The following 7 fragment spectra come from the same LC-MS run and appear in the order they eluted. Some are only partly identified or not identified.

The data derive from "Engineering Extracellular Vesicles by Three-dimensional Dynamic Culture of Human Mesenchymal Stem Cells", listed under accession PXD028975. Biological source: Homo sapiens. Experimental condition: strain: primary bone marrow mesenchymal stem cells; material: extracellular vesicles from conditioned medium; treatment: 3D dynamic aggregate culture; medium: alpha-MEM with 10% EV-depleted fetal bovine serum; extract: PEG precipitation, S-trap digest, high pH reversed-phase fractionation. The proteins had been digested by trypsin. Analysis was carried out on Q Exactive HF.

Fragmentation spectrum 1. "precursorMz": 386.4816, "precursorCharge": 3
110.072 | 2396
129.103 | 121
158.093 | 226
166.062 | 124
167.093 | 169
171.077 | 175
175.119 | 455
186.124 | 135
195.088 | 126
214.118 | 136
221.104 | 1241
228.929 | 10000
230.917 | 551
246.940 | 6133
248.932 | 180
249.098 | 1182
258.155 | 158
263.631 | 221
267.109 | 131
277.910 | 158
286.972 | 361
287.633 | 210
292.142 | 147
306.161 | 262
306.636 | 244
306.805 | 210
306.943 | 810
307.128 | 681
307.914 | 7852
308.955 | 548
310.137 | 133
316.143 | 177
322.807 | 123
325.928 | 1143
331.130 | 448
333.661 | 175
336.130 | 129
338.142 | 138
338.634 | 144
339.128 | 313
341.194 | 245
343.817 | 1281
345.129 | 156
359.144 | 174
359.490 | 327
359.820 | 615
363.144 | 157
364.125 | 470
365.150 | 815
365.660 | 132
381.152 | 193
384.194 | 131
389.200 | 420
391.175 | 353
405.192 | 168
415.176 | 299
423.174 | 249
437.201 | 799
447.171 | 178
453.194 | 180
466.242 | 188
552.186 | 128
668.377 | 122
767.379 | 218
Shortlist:
#1 (pyro)-QHDM(ox)GHM(ox)MR (confidence 80%)
#2 (pyro)-QHDM(ox)GHMM(ox)R (confidence 5%)
The peaks do not settle the modification site.
Interpreted peaks (top candidate):
mz,ion
110.07,immonium H
158.09,y1-17
175.12,y1
221.10,a2
249.10,b2
306.16,y2
336.13,a3
364.13,b3
365.15,parent-64^3+
389.20,y3-64
453.19,y3

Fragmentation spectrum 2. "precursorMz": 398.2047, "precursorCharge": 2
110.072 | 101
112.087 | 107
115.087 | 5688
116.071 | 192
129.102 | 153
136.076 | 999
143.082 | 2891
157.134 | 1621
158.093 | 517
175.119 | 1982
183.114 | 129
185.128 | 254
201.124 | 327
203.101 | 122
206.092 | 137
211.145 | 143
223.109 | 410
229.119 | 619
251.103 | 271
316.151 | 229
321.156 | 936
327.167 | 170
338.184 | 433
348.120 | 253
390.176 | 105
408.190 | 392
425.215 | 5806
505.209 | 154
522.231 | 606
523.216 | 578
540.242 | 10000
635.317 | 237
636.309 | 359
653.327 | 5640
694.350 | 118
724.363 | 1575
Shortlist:
#1 AAIDSYR (confidence 99%)
Elemental formula: C34H54N10O12
Calculated monoisotopic mass: 794.3923 Da
Precursor error: +3.2 ppm
Matched intensity: 96%
Stretches of unproven order: none
Interpreted peaks:
mz,ion
112.09,immonium R-17
115.09,a2
136.08,immonium Y
143.08,b2
157.13,AI-28 internal
158.09,y1-17
175.12,y1
185.13,AI internal
201.12,ID-28 internal
223.11,SY-28 internal
229.12,ID internal
251.10,SY internal
316.15,IDS internal
321.16,y2-17
327.17,y5^2+
338.18,y2
408.19,y3-17
425.22,y3
522.23,y4-18
523.22,y4-17
540.24,y4
635.32,y5-18
653.33,y5
724.36,y6

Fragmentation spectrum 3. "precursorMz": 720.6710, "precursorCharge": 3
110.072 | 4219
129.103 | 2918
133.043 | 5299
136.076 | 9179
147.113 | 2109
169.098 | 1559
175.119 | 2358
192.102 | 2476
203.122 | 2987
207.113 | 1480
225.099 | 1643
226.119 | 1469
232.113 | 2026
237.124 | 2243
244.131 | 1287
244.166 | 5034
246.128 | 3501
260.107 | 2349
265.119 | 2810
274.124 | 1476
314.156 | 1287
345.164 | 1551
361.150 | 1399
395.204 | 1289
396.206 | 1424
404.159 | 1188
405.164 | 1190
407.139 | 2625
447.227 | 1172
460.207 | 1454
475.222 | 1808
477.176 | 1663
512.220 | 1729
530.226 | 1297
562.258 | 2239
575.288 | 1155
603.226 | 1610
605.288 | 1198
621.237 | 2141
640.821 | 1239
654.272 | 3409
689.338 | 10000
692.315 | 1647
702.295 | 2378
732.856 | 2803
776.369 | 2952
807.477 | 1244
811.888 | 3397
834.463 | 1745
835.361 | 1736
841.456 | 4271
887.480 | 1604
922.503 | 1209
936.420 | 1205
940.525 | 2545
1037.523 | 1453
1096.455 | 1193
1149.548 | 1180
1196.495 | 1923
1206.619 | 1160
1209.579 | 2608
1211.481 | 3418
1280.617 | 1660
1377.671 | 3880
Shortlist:
#1 YTC(cam)LASSPAGDDDKEYLVR (confidence 99%)
Elemental formula: C92H142N24O34S
Calculated monoisotopic mass: 2158.9841 Da
Precursor error: +3.3 ppm
Matched intensity: 39%
Stretches of unproven order: Y1-T2, C3-L4, G10-D11, K14-V18
Interpreted peaks:
mz,ion
133.04,immonium C(cam)
136.08,immonium Y
175.12,y1
226.12,PAG internal
237.12,a2
265.12,b2
407.14,b3-18
605.29,y10^2+
689.34,y12^2+
732.86,y13^2+
776.37,y14^2+
807.48,y6
811.89,y15^2+
922.50,y7
1037.52,y8
1209.58,y10
1280.62,y11
1377.67,y12

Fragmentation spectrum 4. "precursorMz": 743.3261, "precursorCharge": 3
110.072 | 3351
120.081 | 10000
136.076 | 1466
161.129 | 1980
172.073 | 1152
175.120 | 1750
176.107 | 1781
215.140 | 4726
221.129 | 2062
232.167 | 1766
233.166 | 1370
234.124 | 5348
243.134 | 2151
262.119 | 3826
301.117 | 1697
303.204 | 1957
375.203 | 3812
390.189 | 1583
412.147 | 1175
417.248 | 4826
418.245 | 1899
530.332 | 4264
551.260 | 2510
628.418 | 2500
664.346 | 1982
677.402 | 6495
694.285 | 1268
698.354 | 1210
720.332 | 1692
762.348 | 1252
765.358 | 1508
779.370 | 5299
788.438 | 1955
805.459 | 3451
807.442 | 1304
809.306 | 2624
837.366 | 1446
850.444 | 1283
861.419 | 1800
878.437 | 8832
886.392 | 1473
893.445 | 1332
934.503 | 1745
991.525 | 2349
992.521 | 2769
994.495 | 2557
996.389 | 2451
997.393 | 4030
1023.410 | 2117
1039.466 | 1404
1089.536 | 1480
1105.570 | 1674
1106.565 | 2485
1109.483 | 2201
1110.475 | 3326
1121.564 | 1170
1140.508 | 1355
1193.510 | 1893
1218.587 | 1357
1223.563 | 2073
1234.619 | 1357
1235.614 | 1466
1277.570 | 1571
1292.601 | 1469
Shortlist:
#1 ELSEPTMYHTGDFEEWTR (confidence 90%)
Elemental formula: C98H138N24O34S
Calculated monoisotopic mass: 2226.9528 Da
Precursor error: +1.6 ppm
Matched intensity: 18%
Stretches of unproven order: E1-L2, S3-Y8, G11-F13, E14-T17
Interpreted peaks:
mz,ion
110.07,immonium H
120.08,immonium F
136.08,immonium Y
175.12,y1
215.14,a2
243.13,b2
720.33,y5
1039.47,y8
1140.51,y9
1277.57,y10

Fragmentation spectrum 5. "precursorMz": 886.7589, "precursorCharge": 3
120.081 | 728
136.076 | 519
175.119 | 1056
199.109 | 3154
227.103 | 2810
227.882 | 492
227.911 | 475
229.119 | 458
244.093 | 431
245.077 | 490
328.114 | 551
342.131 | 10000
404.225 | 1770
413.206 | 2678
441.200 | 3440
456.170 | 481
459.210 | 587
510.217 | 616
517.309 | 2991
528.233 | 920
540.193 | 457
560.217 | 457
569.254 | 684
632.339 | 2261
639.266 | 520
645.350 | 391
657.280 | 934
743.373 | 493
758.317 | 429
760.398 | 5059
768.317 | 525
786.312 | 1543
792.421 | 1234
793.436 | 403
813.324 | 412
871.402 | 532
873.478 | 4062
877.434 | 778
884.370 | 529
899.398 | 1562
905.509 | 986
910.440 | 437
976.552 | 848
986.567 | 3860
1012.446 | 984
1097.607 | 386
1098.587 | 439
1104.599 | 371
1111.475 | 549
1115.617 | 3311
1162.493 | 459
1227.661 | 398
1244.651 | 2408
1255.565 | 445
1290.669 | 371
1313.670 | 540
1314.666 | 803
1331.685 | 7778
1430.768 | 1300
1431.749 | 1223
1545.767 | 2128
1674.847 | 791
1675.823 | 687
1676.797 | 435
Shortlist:
#1 DPDAGIDEAQVEQDAQALFQAGELK (confidence 90%)
Elemental formula: C113H176N30O44
Calculated monoisotopic mass: 2657.2457 Da
Precursor error: +3.5 ppm
Matched intensity: 9%
Stretches of unproven order: D1-D3, A4-G5, D7-E8, Q10-V11, E12-Q13, D14-A15, Q20-K25
Interpreted peaks:
mz,ion
120.08,immonium F
328.11,b3
456.17,b5
569.25,b6
645.35,y6
792.42,y7
813.32,b8
884.37,b9
905.51,y8
976.55,y9
1104.60,y10
1111.48,b11
1290.67,y12

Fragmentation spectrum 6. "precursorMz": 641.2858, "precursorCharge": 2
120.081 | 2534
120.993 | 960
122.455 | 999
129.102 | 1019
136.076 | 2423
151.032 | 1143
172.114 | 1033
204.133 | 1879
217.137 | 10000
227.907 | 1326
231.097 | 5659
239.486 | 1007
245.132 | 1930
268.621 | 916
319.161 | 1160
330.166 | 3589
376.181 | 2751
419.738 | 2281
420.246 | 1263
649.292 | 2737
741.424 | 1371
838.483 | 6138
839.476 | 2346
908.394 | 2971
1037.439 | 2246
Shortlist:
#1 LMEQASC(cam)WEK (confidence 60%)
Interpreted peaks:
mz,ion
129.10,y1-18
217.14,a2
245.13,b2
908.39,y7
1037.44,y8

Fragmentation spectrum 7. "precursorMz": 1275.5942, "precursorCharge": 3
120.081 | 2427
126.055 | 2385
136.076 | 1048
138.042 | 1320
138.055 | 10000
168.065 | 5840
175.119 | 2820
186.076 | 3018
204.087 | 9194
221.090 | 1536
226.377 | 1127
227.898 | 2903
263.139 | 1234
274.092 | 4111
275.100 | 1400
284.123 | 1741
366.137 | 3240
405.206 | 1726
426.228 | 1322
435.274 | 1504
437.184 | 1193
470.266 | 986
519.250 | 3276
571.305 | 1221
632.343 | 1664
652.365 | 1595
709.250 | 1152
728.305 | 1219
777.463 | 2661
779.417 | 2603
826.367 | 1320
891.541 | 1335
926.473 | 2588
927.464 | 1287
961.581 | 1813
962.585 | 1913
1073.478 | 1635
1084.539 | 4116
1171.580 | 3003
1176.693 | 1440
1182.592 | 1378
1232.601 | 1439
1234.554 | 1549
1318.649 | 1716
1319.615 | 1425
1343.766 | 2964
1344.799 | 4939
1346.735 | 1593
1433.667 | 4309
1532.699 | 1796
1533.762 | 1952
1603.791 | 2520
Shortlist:
#1 ELVQTVNC(cam)DPGLAVGYDEFNAVDFSGTFFINTER (confidence 90%)
Elemental formula: C170H250N42O57S
Calculated monoisotopic mass: 3823.7676 Da
Precursor error: -1.8 ppm
Matched intensity: 30%
Stretches of unproven order: E1-Q4, V6-N20, A21-V22, G26-T27, T32-E33
Interpreted peaks:
mz,ion
120.08,immonium F
136.08,immonium Y
175.12,y1
405.21,y3
470.27,b4
519.25,y4
571.31,b5
632.34,y5
652.37,b6-18
779.42,y6
926.47,y7
1084.54,y9
1171.58,y10
1318.65,y11
1433.67,y12
1603.79,y14
Another precursor seems to contribute: HVWFGESM(ox)TDGFQFEYGGQGSDPADVAIQLTFLR (3+), giving y3 435.27, y6 777.46, y8 961.58, y12 1343.77